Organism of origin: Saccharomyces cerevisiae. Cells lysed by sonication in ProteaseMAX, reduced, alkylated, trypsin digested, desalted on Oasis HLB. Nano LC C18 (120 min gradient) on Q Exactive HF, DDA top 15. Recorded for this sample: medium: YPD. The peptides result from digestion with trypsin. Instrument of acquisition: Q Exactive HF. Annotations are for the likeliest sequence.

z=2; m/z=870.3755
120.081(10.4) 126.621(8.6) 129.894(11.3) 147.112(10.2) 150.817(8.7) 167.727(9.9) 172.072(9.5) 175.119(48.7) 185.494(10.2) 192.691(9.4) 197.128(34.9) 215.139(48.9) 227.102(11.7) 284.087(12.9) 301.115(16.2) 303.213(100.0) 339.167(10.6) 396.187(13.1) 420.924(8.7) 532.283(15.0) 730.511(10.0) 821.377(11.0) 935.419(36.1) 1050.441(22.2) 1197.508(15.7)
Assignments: 175.119 (y1 +R), 303.213 (y2 +K), 532.283 (y4 +ND), 821.377 (y7 +SSD), 935.419 (y8 +N), 1050.441 (y9 +D), 1197.508 (y10 +F), 339.167 (b3-H2O), 396.187 (b4-H2O), 215.139 (a2), 172.072 (internal NG), 301.115 (internal NGE), 120.081 (immonium F)
Possible identities:
* EINGEFDNSSDNDKR - confident
PTMs: none; Formula: C69H106N22O31; Theoretical neutral mass: 1738.7394 Da; Explained intensity: 71%; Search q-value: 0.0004; From protein: U3 small nucleolar RNA-associated protein 14 (UTP14, Q04500); Protein's organism: Saccharomyces cerevisiae; Precursor neutral mass: 1738.736 Da